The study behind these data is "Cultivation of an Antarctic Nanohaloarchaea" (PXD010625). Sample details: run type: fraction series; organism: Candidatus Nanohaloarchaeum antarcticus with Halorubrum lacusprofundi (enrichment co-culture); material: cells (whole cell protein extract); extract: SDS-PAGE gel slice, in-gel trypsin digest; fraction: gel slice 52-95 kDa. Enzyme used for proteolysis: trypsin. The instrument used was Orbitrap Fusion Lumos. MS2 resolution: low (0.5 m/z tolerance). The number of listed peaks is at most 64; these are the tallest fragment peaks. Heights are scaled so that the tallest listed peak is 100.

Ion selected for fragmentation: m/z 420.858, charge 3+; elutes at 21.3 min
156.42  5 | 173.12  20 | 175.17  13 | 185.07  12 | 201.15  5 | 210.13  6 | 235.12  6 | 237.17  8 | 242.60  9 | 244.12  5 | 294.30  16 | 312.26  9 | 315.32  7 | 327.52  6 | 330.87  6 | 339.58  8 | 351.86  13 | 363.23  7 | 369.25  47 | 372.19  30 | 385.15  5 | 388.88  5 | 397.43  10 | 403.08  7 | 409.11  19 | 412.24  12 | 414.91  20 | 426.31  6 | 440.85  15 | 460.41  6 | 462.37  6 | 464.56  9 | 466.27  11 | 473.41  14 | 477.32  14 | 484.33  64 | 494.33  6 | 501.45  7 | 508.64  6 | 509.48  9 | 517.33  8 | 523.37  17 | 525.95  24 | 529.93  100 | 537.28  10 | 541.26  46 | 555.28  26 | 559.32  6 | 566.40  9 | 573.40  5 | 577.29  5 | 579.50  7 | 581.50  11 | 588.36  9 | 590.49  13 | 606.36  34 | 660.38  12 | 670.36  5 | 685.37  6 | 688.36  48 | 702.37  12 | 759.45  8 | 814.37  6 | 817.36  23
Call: EDAKDFADGHR
Match probability: 99%
PTMs: none
Chemical formula: C52H77N17O20
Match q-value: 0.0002
Residues the ladder does not order: D2-A3
Fragment annotation:
175.17	y1
312.26	y2
369.25	y3
484.33	y4
555.28	y5
702.37	y6
351.86	y6(2+)
817.36	y7
409.11	y7(2+)
473.41	y8(2+)
566.40	y10(2+)
559.32	b5
294.30	y2-H2O
537.28	y5-H2O
685.37	y6-NH3
426.31	b4-H2O
541.26	b5-H2O
688.36	b6-H2O
466.27	y4-H2O or b9-H2O(2+)
414.91	precursor-H2O(3+)